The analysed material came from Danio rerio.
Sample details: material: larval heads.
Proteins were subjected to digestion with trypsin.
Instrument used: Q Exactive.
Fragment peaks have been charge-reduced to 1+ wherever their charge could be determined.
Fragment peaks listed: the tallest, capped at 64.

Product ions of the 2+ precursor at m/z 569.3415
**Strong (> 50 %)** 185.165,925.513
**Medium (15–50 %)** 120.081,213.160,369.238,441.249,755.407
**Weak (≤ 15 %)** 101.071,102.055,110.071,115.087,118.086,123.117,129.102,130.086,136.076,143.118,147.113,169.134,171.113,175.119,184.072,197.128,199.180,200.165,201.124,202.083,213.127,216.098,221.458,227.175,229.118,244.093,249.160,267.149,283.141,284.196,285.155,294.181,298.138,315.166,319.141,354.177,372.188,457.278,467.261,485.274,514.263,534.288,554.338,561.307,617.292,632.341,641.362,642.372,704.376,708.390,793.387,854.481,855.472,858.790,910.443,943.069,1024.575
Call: LVAVNSIFFK
Probability: 90%
PTMs: none; Molecular formula: C56H88N12O13; Calculated monoisotopic mass: 1136.6594 Da; Error: +8.0 ppm; Share of listed intensity explained: 72%; Bond coverage: 9 of 9; From protein: Glia-derived nexin isoform X1 (serpine2, A0AC58HAD0); Location: 181-190; Neutral mass: 1136.668 Da; Order taken from the database: none
Peaks accounted for:
120.081  imm F
129.102  y1-H2O
130.086  y1-NH3
143.118  internal VA-CO
147.113  y1
171.113  internal VA
184.072  internal NS-H2O
185.165  a2
201.124  internal SI
202.083  internal NS
213.160  b2
284.196  b3
285.155  internal AVN
294.181  y2
315.166  internal NSI
372.188  internal AVNS
441.249  y3
554.338  y4
641.362  y5
755.407  y6
854.481  y7
925.513  y8
1024.575  y9